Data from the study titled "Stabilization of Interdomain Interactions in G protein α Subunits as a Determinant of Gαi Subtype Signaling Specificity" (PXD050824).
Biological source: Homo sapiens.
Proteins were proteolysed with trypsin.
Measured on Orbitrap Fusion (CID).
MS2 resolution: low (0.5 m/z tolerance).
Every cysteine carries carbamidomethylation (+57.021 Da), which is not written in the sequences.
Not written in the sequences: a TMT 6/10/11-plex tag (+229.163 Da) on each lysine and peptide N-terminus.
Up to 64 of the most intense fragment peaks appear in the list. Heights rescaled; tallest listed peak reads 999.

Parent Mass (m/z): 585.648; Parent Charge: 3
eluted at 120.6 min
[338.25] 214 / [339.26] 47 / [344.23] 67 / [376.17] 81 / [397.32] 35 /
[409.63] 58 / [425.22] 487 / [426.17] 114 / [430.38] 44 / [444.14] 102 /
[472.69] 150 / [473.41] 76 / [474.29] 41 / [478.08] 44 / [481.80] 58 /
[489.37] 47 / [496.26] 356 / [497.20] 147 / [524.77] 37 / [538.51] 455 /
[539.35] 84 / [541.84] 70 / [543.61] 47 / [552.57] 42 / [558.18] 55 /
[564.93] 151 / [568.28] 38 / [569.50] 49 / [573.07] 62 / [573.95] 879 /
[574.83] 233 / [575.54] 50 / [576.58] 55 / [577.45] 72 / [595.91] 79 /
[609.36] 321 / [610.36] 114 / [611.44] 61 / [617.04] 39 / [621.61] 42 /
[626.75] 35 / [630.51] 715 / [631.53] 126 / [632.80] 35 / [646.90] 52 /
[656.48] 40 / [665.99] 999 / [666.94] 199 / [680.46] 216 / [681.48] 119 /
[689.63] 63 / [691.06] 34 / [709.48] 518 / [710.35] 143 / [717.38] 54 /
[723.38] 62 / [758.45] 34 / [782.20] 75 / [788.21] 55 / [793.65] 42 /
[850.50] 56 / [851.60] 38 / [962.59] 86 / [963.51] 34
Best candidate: NPEFTSGLAIASYR
Chance of being right: 0.99
Modified residues: only the fixed ones; Chemical formula: C76[13C]4H124N19[15N]O24; Calculated monoisotopic mass: 1753.9202 Da; Explained intensity: 71%; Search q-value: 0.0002; Observed mass: 1753.922 Da; Order not shown by the fragments: P2-F4, T5-S6, Y13-R14
Peak annotations:
ion	m/z
b11^2+	665.99
b9^2+	573.95
b10^2+	630.51
b12^2+	709.48
y3	425.22
b8^2+	538.51
y4	496.26
y5	609.36
y6	680.46
y2	338.25
b9-18^2+	564.93
b7-18^2+	472.69
y4 isotope	497.20
y6 isotope	681.48
y3 isotope	426.17
y5 isotope	610.36
b7	962.59
b1	344.23
b7^2+	481.80
y8	850.50
b4	717.38
y8 isotope	851.60
y7^2+	397.32
b7 isotope	963.51